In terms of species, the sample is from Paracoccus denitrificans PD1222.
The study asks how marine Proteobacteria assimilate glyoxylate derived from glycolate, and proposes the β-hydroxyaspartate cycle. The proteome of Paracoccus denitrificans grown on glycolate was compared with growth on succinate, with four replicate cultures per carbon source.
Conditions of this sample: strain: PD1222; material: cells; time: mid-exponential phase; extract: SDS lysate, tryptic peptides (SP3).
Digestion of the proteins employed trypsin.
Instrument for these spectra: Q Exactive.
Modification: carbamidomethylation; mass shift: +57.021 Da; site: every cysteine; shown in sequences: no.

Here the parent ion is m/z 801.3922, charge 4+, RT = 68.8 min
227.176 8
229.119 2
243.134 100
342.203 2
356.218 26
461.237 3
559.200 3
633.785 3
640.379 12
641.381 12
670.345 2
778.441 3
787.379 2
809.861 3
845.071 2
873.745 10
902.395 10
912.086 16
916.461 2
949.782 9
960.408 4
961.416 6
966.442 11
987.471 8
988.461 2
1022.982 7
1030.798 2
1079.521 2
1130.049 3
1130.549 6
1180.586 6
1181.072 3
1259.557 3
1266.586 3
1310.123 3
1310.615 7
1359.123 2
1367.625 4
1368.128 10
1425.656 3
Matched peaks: y4+ (461.237) | y10++ (633.785) | y15++ (902.395) | y16++ +K (966.442) | y17++ +L (1022.982) | y18++ +L (1079.521) | y19++ +T (1130.049) | y20+++ +T (787.379) | y22++ +GD (1266.586) | y23++ +S (1310.123) | y23+++ (873.745) | y24++ +D (1367.625) | y24+++ (912.086) | y25+++ +L (949.782) | y26+++ +I (987.471) | b2+ +IE (243.134) | b3+ +I (356.218) | y24-NH3++ (1359.123) | internal-IL (227.176) | internal-LD (229.119) | internal-ILD (342.203) | y19++ M+1 (1130.549) | y23++ M+1 (1310.615) | y24++ M+1 (1368.128)
Proposed sequence: IEILDSGDTTLLKGEHVDRDEFEEENAK 0.90
Monoisotopic mass: 3201.5313 Da
Cleavages seen: 13 of 27
Protein: DNA-directed RNA polymerase subunit beta' (rpoC, A1B017)
Taxon: Paracoccus denitrificans
Measured neutral mass: 3201.540 Da
Stretches of unproven order: I1-E2, G7-D8, G14-D18, R19-E24, E25-K28